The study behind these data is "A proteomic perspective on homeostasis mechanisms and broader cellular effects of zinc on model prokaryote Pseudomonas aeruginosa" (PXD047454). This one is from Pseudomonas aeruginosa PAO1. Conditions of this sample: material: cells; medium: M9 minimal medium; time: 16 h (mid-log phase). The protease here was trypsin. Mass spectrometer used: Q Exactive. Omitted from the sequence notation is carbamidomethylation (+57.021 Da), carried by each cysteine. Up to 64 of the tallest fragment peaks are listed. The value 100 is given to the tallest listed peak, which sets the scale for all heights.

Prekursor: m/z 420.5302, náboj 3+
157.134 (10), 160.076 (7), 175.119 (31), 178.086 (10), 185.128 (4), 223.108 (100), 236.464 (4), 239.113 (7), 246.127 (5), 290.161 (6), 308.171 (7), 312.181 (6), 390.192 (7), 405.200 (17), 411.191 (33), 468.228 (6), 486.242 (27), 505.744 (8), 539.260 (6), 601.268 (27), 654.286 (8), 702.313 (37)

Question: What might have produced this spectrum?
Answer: SYGLHTDSSHR
How sure: confident
Close rivals: -

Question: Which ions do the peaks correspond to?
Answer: y1 at 175.119, a2 at 223.108, HT internal at 239.113, GLH internal at 308.171, y2 at 312.181, y7-H2O++ at 411.191, y4-H2O at 468.228, y4 at 486.242, y5 at 601.268, y6 at 702.313

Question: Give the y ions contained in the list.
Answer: y1, y2, y4, y5 and y6.

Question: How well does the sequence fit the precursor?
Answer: Using the theoretical m/z of 420.5303, one obtains an error of -0.2 ppm.

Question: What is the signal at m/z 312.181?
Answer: Ion y2 is the peak at m/z 312.181: the last 2 residues (HR), charge 1+.

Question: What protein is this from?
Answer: Phenylalanine--tRNA ligase beta subunit (pheT, Q9I0A4), residues 348 to 358.